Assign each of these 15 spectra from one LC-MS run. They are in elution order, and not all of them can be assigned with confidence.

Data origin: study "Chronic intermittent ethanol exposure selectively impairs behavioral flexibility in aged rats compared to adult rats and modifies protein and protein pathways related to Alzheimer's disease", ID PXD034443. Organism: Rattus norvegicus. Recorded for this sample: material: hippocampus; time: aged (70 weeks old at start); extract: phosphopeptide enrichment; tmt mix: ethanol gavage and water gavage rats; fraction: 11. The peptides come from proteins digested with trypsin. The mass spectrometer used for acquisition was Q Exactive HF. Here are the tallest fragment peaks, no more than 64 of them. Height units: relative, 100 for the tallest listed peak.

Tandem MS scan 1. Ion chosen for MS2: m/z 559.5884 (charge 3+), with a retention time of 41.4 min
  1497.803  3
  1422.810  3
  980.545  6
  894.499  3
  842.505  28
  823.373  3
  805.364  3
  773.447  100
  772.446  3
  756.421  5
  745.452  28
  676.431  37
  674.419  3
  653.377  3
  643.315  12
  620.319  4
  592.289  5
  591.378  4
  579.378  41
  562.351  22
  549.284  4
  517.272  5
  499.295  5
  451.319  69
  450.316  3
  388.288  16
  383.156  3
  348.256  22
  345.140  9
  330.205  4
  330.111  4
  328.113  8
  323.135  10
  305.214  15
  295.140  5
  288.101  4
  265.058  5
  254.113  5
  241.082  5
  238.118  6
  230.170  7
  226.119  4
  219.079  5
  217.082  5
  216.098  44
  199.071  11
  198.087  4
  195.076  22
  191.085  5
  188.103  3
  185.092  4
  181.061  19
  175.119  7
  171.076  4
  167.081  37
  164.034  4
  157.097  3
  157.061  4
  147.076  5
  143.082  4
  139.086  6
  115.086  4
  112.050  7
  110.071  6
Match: (tmtpro)-DGDSGSLGS(ph)PSASR
Confidence in the match: strong, 85%
Alternatives: other (very weak, 15%)
Formula: C57[13C]7H107N18[15N]2O30P
Precursor error: +3.5 ppm
Explained intensity: 7%
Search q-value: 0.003
From protein: Sphingomyelin phosphodiesterase 3 (Smpd3, O35049)
Precursor neutral mass: 1675.743 Da
Explained peaks: 175.119 [y1] | 305.214 [whole tag] | 517.272 [y5] | 592.289 [b3] | 643.315 [y7-H3PO4] | 805.364 [b6-H2O] | 823.373 [b6]

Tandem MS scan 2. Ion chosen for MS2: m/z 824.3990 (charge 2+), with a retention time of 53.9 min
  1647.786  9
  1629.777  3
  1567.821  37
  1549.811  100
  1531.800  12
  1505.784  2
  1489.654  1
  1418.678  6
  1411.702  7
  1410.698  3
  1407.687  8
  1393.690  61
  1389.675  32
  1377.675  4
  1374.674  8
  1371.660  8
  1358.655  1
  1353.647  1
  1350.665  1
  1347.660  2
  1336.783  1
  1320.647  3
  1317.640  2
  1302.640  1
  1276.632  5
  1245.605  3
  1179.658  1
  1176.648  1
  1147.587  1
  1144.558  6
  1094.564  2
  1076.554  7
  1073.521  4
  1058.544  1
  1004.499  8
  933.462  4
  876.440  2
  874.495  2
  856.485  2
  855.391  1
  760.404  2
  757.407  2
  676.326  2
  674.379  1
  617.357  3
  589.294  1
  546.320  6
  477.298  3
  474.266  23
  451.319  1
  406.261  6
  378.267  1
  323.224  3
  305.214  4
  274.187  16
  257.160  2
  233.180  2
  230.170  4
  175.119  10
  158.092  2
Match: (tmtpro)-TAS(ph)AGTVSDAEVR
Confidence in the match: very strong, 99%
Formula: C58[13C]7H112N17[15N]2O28P
Precursor error: -0.2 ppm
Explained intensity: 28%
From protein: Ras association (RalGDS/AF-6) and pleckstrin homology domains 1 (Raph1, A0A8I6A272)
Precursor neutral mass: 1646.783 Da
Explained peaks: 158.092 [y1-NH3] | 175.119 [y1] | 257.160 [y2-NH3] | 274.187 [y2] | 305.214 [whole tag] | 378.267 [a1] | 406.261 [b1] | 474.266 [y4] | 477.298 [b2] | 546.320 [b3-H3PO4] | 589.294 [y5] | 617.357 [b4-H3PO4] | 674.379 [b5-H3PO4] | 676.326 [y6] | 855.391 [b6-H2O] | 874.495 [b7-H3PO4] | 876.440 [y8] | 933.462 [y9] | 1004.499 [y10] | 1073.521 [y11-H3PO4] | 1076.554 [b9-H3PO4] | 1144.558 [y12-H3PO4] | 1147.587 [b10-H3PO4] | 1276.632 [b11-H3PO4] | 1647.786 [precursor]

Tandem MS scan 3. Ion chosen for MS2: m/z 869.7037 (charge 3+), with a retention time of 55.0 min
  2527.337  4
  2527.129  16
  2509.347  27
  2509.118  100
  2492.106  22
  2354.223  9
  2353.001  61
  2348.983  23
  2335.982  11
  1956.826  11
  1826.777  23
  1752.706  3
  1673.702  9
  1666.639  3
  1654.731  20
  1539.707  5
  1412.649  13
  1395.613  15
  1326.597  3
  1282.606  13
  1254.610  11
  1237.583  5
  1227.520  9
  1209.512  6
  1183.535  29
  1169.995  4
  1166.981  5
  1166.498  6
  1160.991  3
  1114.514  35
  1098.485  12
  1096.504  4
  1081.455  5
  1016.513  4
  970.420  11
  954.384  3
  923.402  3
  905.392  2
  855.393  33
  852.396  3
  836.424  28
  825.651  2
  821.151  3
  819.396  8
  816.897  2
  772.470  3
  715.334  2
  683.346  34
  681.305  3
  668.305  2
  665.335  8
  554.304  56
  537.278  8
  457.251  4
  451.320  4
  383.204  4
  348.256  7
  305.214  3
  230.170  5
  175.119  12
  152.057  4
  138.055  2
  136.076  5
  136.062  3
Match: (tmtpro)-MREDYDS(ph)VEQDGDEPGPQR
Confidence in the match: very strong, 99%
Formula: C97[13C]7H161N28[15N]2O44PS
Precursor error: -0.9 ppm
Explained intensity: 51%
From protein: RNA-binding protein 8A (Rbm8a, Q27W01)
Precursor neutral mass: 2606.089 Da
Explained peaks: 136.076 [immonium Y] | 175.119 [y1] | 305.214 [whole tag] | 383.204 [y3-NH3] | 457.251 [y4] | 537.278 [y5-NH3] | 554.304 [y5] | 665.335 [y6-H2O] | 683.346 [y6] | 819.396 [b4-NH3] | 836.424 [b4] | 855.393 [y8] | 970.420 [y9] | 1081.455 [y10-NH3] | 1096.504 [b6-H2O] | 1098.485 [y10] | 1114.514 [b6] | 1183.535 [b7-H3PO4] | 1209.512 [y11-H2O] | 1227.520 [y11] | 1282.606 [b8-H3PO4] | 1326.597 [y12] | 1395.613 [y13-H3PO4] | 1539.707 [b10-H3PO4] | 1654.731 [b11-H3PO4] | 1673.702 [y15-H3PO4] | 1752.706 [b11] | 1826.777 [b13-H3PO4]

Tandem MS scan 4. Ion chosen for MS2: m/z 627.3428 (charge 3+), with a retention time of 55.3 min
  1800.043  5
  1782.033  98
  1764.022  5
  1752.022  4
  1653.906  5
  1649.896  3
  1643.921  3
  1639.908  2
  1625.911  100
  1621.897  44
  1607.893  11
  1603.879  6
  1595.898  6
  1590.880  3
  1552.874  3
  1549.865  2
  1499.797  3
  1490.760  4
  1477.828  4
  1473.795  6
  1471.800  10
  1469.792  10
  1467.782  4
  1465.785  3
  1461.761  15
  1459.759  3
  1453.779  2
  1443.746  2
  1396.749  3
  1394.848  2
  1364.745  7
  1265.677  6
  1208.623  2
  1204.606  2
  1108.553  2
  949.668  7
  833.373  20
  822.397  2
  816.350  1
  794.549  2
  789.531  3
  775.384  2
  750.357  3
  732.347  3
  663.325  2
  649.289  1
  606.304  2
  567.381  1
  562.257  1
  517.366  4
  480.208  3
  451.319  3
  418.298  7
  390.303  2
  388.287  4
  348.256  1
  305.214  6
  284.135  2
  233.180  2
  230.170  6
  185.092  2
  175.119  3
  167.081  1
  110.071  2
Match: (tmtpro)-LVK(tmtpro)PSSSSS(ph)GSR
Confidence in the match: weak, 45%
Alternatives: (tmtpro)-LVK(tmtpro)PSSSSSGS(ph)R (very weak, 30%); (tmtpro)-LVK(tmtpro)PSSSS(ph)SGSR (very weak, 5%); (tmtpro)-LVK(tmtpro)PSSS(ph)SSGSR (very weak, 5%); other (very weak, 15%)
From protein: CXADR-like membrane protein (Clmp, Q8K1G0)
Precursor neutral mass: 1879.007 Da
Explained peaks (first sequence): 175.119 [y1] | 305.214 [whole tag] | 390.303 [a1] | 418.298 [b1] | 517.366 [b2] | 562.257 [y6-H3PO4] | 567.381 [b5++] | 649.289 [y7-H3PO4] | 833.373 [y9-H3PO4] | 949.668 [b3] | 1265.677 [y10-H3PO4] | 1364.745 [y11-H3PO4] | 1394.848 [b8]

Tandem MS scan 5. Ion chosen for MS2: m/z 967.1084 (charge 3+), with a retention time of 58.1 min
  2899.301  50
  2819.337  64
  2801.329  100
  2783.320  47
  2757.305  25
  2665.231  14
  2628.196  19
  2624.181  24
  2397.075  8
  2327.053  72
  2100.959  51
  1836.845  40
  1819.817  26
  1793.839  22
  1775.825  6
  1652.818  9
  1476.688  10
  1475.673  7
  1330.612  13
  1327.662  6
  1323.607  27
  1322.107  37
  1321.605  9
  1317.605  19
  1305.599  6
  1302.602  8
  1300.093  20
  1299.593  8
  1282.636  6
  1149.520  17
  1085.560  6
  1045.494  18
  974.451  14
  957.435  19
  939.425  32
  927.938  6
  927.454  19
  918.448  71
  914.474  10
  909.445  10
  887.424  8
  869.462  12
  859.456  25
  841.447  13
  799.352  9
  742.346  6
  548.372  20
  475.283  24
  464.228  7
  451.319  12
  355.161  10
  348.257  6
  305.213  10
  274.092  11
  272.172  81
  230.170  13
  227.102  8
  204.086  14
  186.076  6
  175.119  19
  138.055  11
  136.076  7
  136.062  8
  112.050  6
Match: (tmtpro)-TS(ph)PEPQREDASPAPGTTAEEAMSR
Confidence in the match: moderate, 80%
Alternatives: (tmtpro)-T(ph)SPEPQREDASPAPGTTAEEAMSR (very weak, 5%)
Precursor neutral mass: 2898.303 Da
Explained peaks (first sequence): 175.119 [y1] | 305.213 [whole tag] | 464.228 [y4] | 475.283 [b2-H3PO4] | 799.352 [b4] | 1149.520 [y11] | 1299.593 [y13-H2O] | 1317.605 [y13] | 1475.673 [y15] | 1476.688 [y15 isotope] | 1652.818 [b13-H3PO4] | 2100.959 [y20] | 2327.053 [y22] | 2899.301 [precursor]

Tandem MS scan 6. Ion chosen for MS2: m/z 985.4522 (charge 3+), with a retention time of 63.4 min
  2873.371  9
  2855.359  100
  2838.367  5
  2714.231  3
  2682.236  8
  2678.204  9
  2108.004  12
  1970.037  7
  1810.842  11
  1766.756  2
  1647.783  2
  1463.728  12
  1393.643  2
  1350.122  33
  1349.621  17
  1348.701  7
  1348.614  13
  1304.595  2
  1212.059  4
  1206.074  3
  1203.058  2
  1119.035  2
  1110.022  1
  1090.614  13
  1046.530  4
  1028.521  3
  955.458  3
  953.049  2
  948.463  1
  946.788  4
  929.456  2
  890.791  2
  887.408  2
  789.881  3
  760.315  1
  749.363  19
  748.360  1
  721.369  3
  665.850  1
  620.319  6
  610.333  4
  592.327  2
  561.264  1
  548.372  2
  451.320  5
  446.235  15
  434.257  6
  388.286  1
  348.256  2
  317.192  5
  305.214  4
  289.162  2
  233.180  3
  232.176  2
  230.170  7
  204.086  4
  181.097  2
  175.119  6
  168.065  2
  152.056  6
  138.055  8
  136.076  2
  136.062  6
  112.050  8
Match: (tmtpro)-EGEEPTVYS(ph)DDEEPK(tmtpro)DEAAR
Confidence in the match: very strong, 99%
Formula: C109[13C]14H191N26[15N]4O51P
Precursor error: -0.5 ppm
Explained intensity: 37%
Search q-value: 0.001
From protein: Membrane-associated progesterone receptor component 1 (Pgrmc1, P70580)
Precursor neutral mass: 2953.335 Da
Explained peaks: 136.076 [immonium Y] | 175.119 [y1] | 305.214 [whole tag] | 317.192 [y3] | 434.257 [b1] | 446.235 [y4] | 561.264 [y5] | 592.327 [a3] | 610.333 [y8++] | 620.319 [b3] | 665.850 [y9-H2O++] | 721.369 [a4] | 749.363 [b4] | 789.881 [y11++] | 929.456 [b6-H2O] | 955.458 [y14-H3PO4++] | 1028.521 [b7-H2O] | 1046.530 [b7] | 1090.614 [y7] | 1119.035 [y17-H3PO4++] | 1206.074 [b16-H3PO4++] | 1212.059 [y19-H3PO4++] | 1348.701 [y9] | 1393.643 [b10-H3PO4] | 1463.728 [y10] | 1647.783 [y12-H3PO4] | 1766.756 [b13-H3PO4] | 1810.842 [y13-H3PO4] | 2108.004 [y16-H3PO4] | 2682.236 [b19-H3PO4]

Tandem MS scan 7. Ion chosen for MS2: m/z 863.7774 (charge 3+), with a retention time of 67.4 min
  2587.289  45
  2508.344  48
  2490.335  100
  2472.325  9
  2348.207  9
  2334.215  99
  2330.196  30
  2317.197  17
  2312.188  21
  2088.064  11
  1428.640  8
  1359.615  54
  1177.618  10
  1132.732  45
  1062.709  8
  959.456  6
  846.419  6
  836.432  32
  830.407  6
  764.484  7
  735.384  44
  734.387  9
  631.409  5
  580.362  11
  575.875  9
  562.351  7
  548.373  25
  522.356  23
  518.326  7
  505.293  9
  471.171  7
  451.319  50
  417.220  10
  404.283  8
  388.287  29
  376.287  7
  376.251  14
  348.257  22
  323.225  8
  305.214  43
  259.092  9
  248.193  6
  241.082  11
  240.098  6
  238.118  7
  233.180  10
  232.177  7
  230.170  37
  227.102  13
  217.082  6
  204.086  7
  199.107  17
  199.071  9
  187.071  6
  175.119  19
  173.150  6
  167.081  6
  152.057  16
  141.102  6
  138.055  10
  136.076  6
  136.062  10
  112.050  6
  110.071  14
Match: (tmtpro)-VNLK(tmtpro)S(ph)PSSEEVQGENAGR
Confidence in the match: strong, 90%
Formula: C93[13C]14H180N27[15N]4O40P
Precursor error: +0.4 ppm
Explained intensity: 20%
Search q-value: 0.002
From protein: 1-phosphatidylinositol 4,5-bisphosphate phosphodiesterase beta-1 (Plcb1, P10687)
Precursor neutral mass: 2588.310 Da
Explained peaks: 175.119 [y1] | 305.214 [whole tag] | 376.287 [a1] | 404.283 [b1] | 417.220 [y4] | 518.326 [b2] | 631.409 [b3] | 830.407 [y8] | 959.456 [y9] | 1132.732 [b5-H3PO4] | 1359.615 [y13] | 1428.640 [y14-H3PO4] | 2088.064 [y17-H3PO4]

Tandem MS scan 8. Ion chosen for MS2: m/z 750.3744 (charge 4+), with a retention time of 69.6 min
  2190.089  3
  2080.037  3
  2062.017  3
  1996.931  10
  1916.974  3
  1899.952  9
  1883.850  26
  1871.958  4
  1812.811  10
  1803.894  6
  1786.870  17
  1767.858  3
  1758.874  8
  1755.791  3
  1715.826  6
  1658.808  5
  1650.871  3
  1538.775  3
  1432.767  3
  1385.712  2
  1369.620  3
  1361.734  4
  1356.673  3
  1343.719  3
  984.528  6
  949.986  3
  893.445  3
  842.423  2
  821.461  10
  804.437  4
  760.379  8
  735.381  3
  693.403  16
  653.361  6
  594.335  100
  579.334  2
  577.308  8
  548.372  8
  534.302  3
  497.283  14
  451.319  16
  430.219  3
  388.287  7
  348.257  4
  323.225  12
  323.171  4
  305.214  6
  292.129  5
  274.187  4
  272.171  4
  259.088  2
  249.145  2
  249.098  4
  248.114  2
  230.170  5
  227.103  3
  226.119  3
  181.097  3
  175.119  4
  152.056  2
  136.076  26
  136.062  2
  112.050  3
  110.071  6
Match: (tmtpro)-QHSLPSS(ph)EHLGTDGALYQVPPQPR
Confidence in the match: very weak, 30%
Alternatives: (tmtpro)-QHS(ph)LPSSEHLGTDGALYQVPPQPR (very weak, 30%); (tmtpro)-QHSLPS(ph)SEHLGTDGALYQVPPQPR (very weak, 15%); (tmtpro)-QHSLPSSEHLGT(ph)DGALYQVPPQPR (very weak, 15%)
Precursor neutral mass: 2997.468 Da
Explained peaks (first sequence): 110.071 [immonium H] | 136.076 [immonium Y] | 175.119 [y1] | 226.119 [internal-PQ] | 249.145 [y4++] | 272.171 [y2] | 292.129 [internal-YQ] | 305.214 [whole tag] | 323.171 [internal-PPQ] | 497.283 [y4] | 577.308 [y5-NH3] | 594.335 [y5] | 693.403 [y6] | 804.437 [y7-NH3] | 821.461 [y7] | 984.528 [y8] | 1369.620 [b9-H2O] | 1755.791 [b13-H2O] | 1803.894 [b15-H3PO4] | 1812.811 [b14-H2O] | 1883.850 [b15-H2O] | 1916.974 [b16-H3PO4] | 1996.931 [b16-H2O] | 2080.037 [b17-H3PO4]

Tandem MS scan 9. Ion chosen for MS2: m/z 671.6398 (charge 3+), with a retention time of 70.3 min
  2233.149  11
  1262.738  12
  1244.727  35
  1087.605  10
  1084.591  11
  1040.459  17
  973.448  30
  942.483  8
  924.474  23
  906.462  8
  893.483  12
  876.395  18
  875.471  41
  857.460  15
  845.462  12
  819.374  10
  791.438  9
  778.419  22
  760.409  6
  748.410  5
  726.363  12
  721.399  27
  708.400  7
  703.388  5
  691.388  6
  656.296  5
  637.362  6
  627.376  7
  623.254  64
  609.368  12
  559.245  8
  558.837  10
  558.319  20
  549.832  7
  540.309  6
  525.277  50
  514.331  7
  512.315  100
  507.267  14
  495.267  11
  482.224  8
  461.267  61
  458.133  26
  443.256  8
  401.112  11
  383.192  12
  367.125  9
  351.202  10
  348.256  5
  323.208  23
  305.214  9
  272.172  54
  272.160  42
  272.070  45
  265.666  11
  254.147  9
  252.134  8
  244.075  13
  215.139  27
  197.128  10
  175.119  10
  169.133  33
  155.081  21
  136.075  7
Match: (tmtpro)-SS(ph)PPATDPGPVPSS(ph)PR
Confidence in the match: strong, 85%
Alternatives: (tmtpro)-S(ph)SPPATDPGPVPSS(ph)PR (very weak, 5%); (tmtpro)-SS(ph)PPATDPGPVPS(ph)SPR (very weak, 5%)
Formula: C74[13C]7H132N20[15N]2O33P2
Precursor error: -0.1 ppm
Explained intensity: 42%
From protein: UBX domain-containing protein 1 (Ubxn1, Q499N6)
Precursor neutral mass: 2011.898 Da
Explained peaks (first sequence): 175.119 [y1] | 252.134 [internal-PGP] | 254.147 [internal-GPV] | 272.172 [y2] | 305.214 [whole tag] | 351.202 [internal-PGPV] | 461.267 [b2-H3PO4] | 482.224 [internal-PPATD] | 525.277 [y5-H3PO4] | 558.319 [b3-H3PO4] | 559.245 [b2] | 623.254 [y5] | 656.296 [b3] | 721.399 [y7-H3PO4] | 778.419 [y8-H3PO4] | 819.374 [y7] | 875.471 [y9-H3PO4] | 876.395 [y8] | 942.483 [b7-H3PO4] | 973.448 [y9] | 1040.459 [b7]

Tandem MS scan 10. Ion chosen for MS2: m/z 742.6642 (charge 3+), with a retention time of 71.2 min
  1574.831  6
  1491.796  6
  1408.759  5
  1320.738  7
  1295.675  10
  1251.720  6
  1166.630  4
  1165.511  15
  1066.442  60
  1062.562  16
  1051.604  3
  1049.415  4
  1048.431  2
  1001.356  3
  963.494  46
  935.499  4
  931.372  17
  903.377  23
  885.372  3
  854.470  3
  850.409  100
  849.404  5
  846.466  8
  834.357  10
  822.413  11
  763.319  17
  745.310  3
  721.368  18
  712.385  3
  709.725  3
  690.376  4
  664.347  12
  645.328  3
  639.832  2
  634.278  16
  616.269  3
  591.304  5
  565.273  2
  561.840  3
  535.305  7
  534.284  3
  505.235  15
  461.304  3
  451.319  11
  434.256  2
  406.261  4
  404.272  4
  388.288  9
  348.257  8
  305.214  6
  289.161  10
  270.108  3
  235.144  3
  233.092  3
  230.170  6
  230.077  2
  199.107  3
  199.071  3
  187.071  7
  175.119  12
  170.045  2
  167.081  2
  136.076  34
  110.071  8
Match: (tmtpro)-TEEGEIVYS(ph)AEESENR
Confidence in the match: very strong, 99%
Formula: C83[13C]7H142N21[15N]2O40P
Precursor error: +0.5 ppm
Explained intensity: 70%
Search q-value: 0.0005
Precursor neutral mass: 2224.971 Da
Explained peaks: 136.076 [immonium Y] | 175.119 [y1] | 187.071 [internal-EG] | 289.161 [y2] | 305.214 [whole tag] | 406.261 [b1] | 505.235 [y4] | 535.305 [b2] | 616.269 [y5-H2O] | 634.278 [y5] | 664.347 [b3] | 721.368 [b4] | 745.310 [y6-H2O] | 763.319 [y6] | 822.413 [a5] | 834.357 [y7] | 850.409 [b5] | 903.377 [y8-H3PO4] | 935.499 [a6] | 963.494 [b6] | 1001.356 [y8] | 1062.562 [b7] | 1066.442 [y9-H3PO4] | 1165.511 [y10-H3PO4]

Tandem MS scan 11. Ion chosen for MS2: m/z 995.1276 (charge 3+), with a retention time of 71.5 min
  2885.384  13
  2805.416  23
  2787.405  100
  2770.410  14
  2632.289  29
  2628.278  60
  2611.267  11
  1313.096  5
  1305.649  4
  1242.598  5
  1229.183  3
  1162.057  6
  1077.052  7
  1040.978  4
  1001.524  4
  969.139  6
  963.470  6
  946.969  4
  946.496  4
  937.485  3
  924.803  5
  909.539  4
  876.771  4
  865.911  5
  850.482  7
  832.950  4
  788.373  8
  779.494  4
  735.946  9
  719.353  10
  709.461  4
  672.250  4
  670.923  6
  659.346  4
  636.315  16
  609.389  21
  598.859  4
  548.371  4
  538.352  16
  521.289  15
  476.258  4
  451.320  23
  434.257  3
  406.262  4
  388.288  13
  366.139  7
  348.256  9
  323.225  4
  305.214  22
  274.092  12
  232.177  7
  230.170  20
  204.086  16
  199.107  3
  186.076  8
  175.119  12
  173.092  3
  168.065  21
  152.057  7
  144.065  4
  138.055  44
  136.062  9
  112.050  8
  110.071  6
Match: (tmtpro)-TDDT(ph)S(ph)GEDNDEK(tmtpro)EAVASK(tmtpro)
Confidence in the match: very strong, 99%
Formula: C98[13C]21H196N24[15N]6O53P2
Precursor error: +1.5 ppm
Explained intensity: 19%
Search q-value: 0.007
From protein: Nuclear receptor co-repressor 2 (Ncor2, A0A0G2JU91)
Precursor neutral mass: 2982.361 Da
Explained peaks: 305.214 [whole tag] | 406.262 [b1] | 451.320 [y1] | 521.289 [b2] | 538.352 [y2] | 609.389 [y3] | 636.315 [b3] | 670.923 [y7++] | 719.353 [b4-H3PO4] | 779.494 [y5]

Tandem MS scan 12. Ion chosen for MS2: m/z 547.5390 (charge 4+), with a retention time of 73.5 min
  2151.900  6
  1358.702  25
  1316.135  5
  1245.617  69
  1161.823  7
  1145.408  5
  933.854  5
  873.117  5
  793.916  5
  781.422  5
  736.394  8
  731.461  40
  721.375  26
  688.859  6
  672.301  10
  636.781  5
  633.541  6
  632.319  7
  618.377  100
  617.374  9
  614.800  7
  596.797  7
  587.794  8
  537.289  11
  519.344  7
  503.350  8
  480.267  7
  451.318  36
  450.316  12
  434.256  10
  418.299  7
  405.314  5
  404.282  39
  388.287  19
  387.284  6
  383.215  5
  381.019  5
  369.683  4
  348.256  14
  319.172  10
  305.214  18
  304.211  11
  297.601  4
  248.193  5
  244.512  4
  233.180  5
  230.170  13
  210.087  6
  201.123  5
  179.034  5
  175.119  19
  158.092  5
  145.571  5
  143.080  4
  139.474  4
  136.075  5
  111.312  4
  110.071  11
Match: (tmtpro)-VVDLLANRNS(ph)PSGPAHR
Confidence in the match: very strong, 98%
Formula: C84[13C]7H153N28[15N]2O30P
Precursor error: -0.6 ppm
Explained intensity: 59%
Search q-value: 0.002
From protein: Rho GTPase-activating protein 21 (Arhgap21, A0A8I6GDA1)
Precursor neutral mass: 2186.127 Da
Explained peaks: 110.071 [immonium H] | 158.092 [y1-NH3] | 175.119 [y1] | 305.214 [whole tag] | 383.215 [y3] | 404.282 [b1] | 480.267 [y4] | 503.350 [b2] | 537.289 [y5] | 587.794 [y11-H3PO4++] | 618.377 [b3] | 636.781 [y11++] | 672.301 [y12++] | 721.375 [y7] | 731.461 [b4] | 736.394 [y14-H3PO4++] | 793.916 [y15-H3PO4++] | 1245.617 [y12-H3PO4] | 1358.702 [y13-H3PO4]

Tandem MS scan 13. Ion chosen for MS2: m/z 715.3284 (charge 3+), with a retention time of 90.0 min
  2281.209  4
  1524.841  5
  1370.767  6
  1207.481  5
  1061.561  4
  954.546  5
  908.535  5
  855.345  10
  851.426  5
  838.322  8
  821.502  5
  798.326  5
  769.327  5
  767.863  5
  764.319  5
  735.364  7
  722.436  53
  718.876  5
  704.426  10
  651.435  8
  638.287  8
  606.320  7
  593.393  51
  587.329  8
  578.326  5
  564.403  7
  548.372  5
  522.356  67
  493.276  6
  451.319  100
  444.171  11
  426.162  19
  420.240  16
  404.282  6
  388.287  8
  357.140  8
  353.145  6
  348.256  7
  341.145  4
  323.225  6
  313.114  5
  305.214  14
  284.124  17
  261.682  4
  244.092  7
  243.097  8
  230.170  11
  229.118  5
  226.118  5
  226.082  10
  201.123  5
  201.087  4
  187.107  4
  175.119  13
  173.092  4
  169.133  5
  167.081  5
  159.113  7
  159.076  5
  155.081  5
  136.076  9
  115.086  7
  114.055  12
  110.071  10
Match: (ac)-AENSLS(ph)DGGPADSVEAAK(tmtpro)
Confidence in the match: moderate, 80%
Alternatives: (ac)-AENS(ph)LSDGGPADSVEAAK(tmtpro) (very weak, 10%); (ac)-AENSLSDGGPADS(ph)VEAAK(tmtpro) (very weak, 5%)
Precursor neutral mass: 2142.963 Da
Explained peaks (first sequence): 114.055 [b1] | 155.081 [internal-GP] | 159.113 [internal-SV-CO] | 173.092 [internal-EA-CO] | 187.107 [internal-SV] | 201.087 [internal-EA] | 201.123 [internal-SL] | 226.082 [internal-EN-H2O] | 226.118 [internal-GPA] | 229.118 [internal-VE] | 243.097 [b2] | 244.092 [internal-EN] | 261.682 [y2++] | 284.124 [internal-PAD] | 305.214 [whole tag] | 341.145 [internal-GPAD] | 357.140 [b3] | 426.162 [b4-H2O] | 444.171 [b4] | 451.319 [y1] | 522.356 [y2] | 587.329 [y9-H2O++] | 593.393 [y3] | 704.426 [y4-H2O] | 722.436 [y4] | 798.326 [b8-H3PO4] | 821.502 [y5] | 855.345 [b9-H3PO4] | 908.535 [y6]

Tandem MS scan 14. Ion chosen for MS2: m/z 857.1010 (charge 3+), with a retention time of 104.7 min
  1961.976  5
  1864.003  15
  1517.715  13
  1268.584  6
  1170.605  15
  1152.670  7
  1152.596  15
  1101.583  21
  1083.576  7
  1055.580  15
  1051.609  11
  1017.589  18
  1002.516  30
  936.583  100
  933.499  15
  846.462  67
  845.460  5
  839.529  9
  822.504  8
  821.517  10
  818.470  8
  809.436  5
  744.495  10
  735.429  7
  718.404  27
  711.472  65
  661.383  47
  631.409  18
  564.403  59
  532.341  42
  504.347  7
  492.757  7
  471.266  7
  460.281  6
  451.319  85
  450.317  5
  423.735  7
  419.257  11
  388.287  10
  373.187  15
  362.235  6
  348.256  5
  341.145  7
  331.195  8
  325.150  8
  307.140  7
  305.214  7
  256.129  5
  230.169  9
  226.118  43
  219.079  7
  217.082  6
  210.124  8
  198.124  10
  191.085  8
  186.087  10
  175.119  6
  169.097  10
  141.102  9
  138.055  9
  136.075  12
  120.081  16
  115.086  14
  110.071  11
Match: (tmtpro)-GGLEGQSS(ph)VSMTDPQFLK(tmtpro)
Confidence in the match: strong, 90%
Formula: C96[13C]14H180N23[15N]4O38PS
Precursor error: +0.8 ppm
Explained intensity: 71%
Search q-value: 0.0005
Precursor neutral mass: 2568.281 Da
Explained peaks: 120.081 [immonium F] | 186.087 [internal-GQ] | 191.085 [internal-SM-CO] | 198.124 [internal-PQ-CO] | 217.082 [internal-TD] | 219.079 [internal-SM] | 226.118 [internal-PQ] | 305.214 [whole tag] | 341.145 [internal-DPQ] | 362.235 [b1] | 373.187 [internal-PQF] | 419.257 [b2] | 451.319 [y1] | 460.281 [y5-NH3++] | 504.347 [a3] | 532.341 [b3] | 564.403 [y2] | 661.383 [b4] | 711.472 [y3] | 718.404 [b5] | 818.470 [a6] | 821.517 [y4-H2O] | 822.504 [y4-NH3] | 839.529 [y4] | 846.462 [b6] | 933.499 [b7] | 936.583 [y5] | 1002.516 [b8-H3PO4] | 1051.609 [y6] | 1101.583 [b9-H3PO4] | 1268.584 [b10-H2O]

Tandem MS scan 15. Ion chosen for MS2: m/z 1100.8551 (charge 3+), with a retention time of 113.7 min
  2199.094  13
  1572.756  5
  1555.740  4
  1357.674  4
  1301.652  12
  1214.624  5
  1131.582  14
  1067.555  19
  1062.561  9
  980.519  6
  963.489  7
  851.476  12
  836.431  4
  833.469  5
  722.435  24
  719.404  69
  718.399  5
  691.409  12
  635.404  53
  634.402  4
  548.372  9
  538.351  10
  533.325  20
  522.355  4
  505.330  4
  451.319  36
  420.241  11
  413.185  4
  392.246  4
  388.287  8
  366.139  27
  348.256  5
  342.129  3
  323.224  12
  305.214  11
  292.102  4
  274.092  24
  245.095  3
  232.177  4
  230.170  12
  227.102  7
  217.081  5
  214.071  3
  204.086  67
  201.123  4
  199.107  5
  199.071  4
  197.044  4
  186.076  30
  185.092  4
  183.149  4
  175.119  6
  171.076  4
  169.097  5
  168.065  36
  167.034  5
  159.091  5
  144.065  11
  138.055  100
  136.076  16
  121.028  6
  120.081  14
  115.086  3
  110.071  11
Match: (tmtpro)-DLWPM(ox)VS(ph)PEDTQSLSFSEESPSK(tmtpro)
Confidence in the match: very strong, 98%
Formula: C129[13C]14H221N28[15N]4O52PS
Precursor error: -0.2 ppm
Explained intensity: 46%
Precursor neutral mass: 3299.543 Da
Explained peaks: 120.081 [immonium F] | 159.091 [immonium W] | 185.092 [internal-SP] | 199.071 [internal-DT-H2O] | 199.107 [internal-PE-CO] | 201.123 [internal-SL] | 217.081 [internal-DT] | 227.102 [internal-PE] | 245.095 [internal-PM(ox)] | 305.214 [whole tag] | 342.129 [internal-PED] | 392.246 [a1] | 420.241 [b1] | 451.319 [y1] | 505.330 [a2] | 533.325 [b2] | 538.351 [y2] | 635.404 [y3] | 691.409 [a3] | 719.404 [b3] | 722.435 [y4] | 833.469 [y5-H2O] | 851.476 [y5] | 963.489 [b5] | 980.519 [y6] | 1062.561 [b6] | 1067.555 [y7] | 1131.582 [b7-H3PO4] | 1214.624 [y8] | 1301.652 [y9] | 1357.674 [b9-H3PO4]